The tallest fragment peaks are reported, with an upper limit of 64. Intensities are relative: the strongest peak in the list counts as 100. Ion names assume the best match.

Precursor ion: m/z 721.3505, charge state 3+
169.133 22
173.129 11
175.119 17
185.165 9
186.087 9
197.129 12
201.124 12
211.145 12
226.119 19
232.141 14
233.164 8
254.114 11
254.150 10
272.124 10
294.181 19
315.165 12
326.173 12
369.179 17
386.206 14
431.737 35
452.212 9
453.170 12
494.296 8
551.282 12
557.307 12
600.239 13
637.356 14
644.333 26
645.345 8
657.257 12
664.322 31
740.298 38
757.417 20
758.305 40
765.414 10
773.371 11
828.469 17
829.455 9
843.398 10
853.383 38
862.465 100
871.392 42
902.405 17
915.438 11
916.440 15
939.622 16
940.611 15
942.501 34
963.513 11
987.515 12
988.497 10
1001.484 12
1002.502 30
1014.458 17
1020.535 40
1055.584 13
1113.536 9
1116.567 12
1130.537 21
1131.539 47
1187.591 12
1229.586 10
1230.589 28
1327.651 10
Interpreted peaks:
- y2, 294.181
- y3++, 197.129
- y4, 494.296
- y5, 637.356
- y6, 765.414
- y7, 862.465
- y7++, 431.737
- y8, 963.513
- y9, 1020.535
- b4, 453.170
- b5, 600.239
- b6, 657.257
- b7, 758.305
- b8, 871.392
- b9, 1014.458
- b7-H2O, 740.298
- b8-H2O, 853.383
- a8, 843.398
- int(PQE(me)), 369.179
Sequences that fit:
1) AEHDFGTIE(me)QGTPQE(me)TVFK - 90%
Mods: methylation on E9 and methylation on E15; Molecular formula: C96H144N24O33; Matched intensity: 41%; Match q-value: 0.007

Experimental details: Sample origin: Maribacter sp. MAR_2009_72. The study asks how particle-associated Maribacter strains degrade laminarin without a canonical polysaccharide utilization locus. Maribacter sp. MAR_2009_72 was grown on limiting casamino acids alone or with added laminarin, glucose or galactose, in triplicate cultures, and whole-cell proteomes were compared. The sample: strain: MAR_2009_72 (DSM 29384); material: cells; medium: HaHa_100V with 0.3 g/L casamino acids; treatment: galactose; dose: 2 g/L; time: harvest at OD600 0.25. For digestion, trypsin was used. Spectra were acquired by HCD fragmentation; the instrument was Q Exactive HF.